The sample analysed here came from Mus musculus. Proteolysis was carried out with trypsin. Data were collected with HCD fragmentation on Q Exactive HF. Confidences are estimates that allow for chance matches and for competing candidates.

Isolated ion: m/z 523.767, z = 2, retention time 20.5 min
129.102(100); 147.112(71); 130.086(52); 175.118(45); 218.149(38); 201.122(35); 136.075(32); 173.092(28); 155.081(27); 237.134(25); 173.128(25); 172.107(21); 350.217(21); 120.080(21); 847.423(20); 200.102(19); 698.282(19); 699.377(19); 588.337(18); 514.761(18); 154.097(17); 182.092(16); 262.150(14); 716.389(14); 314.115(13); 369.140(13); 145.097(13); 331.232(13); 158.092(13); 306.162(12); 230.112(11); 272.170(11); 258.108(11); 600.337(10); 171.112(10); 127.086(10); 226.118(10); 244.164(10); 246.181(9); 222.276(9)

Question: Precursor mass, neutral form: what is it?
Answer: The m/z less the proton mass (1.00728), all multiplied by 2, is 1045.519 Da.

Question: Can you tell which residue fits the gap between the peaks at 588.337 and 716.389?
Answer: Spacing 128.052 -> glutamine (Q), residue mass 128.059.

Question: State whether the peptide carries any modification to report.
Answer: The answer is no.

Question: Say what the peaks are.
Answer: 129.10 -> y1-H2O, 147.11 -> y1, 130.09 -> y1-NH3, 218.15 -> y2, 201.12 -> y2-NH3, 172.11 -> a2, 847.42 -> y7, 200.10 -> b2, 588.34 -> y5, 514.76 -> prec-H2O++, 182.09 -> b2-H2O, 716.39 -> y6, 314.12 -> b3-NH3, 331.23 -> y3, 230.11 -> QE-CO internal, 258.11 -> QE internal

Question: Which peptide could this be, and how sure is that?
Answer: QAMQEQLAK (99%)

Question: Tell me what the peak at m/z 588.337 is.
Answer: m/z 588.337 is labelled y5, which refers to the last 5 residues (EQLAK), charge 1+.

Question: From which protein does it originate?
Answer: U3 small nucleolar RNA-associated protein 14 homolog A (Utp14a, Q640M1), residues 321 to 329.

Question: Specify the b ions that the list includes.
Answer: b2.

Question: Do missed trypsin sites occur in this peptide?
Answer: No missed sites.